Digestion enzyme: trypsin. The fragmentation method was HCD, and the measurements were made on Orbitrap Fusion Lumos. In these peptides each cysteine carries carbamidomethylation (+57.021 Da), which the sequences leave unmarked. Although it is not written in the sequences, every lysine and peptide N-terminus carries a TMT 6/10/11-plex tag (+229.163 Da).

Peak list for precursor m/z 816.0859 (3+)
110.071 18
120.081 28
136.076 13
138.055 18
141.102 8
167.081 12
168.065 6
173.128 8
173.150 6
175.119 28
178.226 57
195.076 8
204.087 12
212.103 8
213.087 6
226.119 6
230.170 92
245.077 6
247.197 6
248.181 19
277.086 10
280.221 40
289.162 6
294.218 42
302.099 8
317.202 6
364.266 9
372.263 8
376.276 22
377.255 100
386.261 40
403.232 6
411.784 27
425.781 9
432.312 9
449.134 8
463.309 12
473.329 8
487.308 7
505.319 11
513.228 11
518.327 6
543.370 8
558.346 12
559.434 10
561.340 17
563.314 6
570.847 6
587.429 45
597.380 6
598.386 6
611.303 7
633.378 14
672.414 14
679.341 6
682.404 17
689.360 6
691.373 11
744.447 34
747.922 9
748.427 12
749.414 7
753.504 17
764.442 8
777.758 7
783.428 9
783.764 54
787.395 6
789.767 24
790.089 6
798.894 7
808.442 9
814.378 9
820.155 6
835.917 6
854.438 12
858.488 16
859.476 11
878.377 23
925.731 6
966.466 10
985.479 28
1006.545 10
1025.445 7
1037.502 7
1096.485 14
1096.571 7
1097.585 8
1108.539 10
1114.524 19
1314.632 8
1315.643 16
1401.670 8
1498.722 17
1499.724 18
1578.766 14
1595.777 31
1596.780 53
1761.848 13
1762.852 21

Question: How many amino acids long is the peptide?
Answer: Number of residues: 17.

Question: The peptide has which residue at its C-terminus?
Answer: Arginine, written R.

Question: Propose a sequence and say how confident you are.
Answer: KPS(ph)PPSSLEMYQTLSSR
Match confidence: confident, 99%

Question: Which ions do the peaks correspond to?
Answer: {"imm(Y)": 136.076, "y1": 175.119, "tag ion": 230.170, "b1 2+": 294.218, "b3-H3PO4 2+": 377.255, "b4-H3PO4 2+": 425.781, "a1": 559.434, "b7-H3PO4 2+": 561.340, "y5": 563.314, "b1": 587.429, "int. PPSSLE": 611.303, "b9-H3PO4 2+": 682.404, "y6": 691.373, "b10-H3PO4 2+": 747.922, "b10-H3PO4 2+ isotope": 748.427, "b3-H3PO4": 753.504, "parent-H3PO4 3+": 783.428, "y7": 854.438, "y8": 985.479, "y9": 1114.524, "y11": 1314.632, "y12": 1401.670, "y13": 1498.722, "y13 isotope": 1499.724, "y14": 1595.777, "y14 isotope": 1596.780, "y16-H3PO4": 1761.848, "y16-H3PO4 isotope": 1762.852}

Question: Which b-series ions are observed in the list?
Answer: b1.

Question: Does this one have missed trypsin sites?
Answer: Zero missed sites.

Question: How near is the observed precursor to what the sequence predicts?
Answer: Error -0.9 ppm vs. calculated m/z 816.0866.

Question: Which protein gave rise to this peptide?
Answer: Stromal interaction molecule 2 (Stim2, P83093), residues 607 to 623.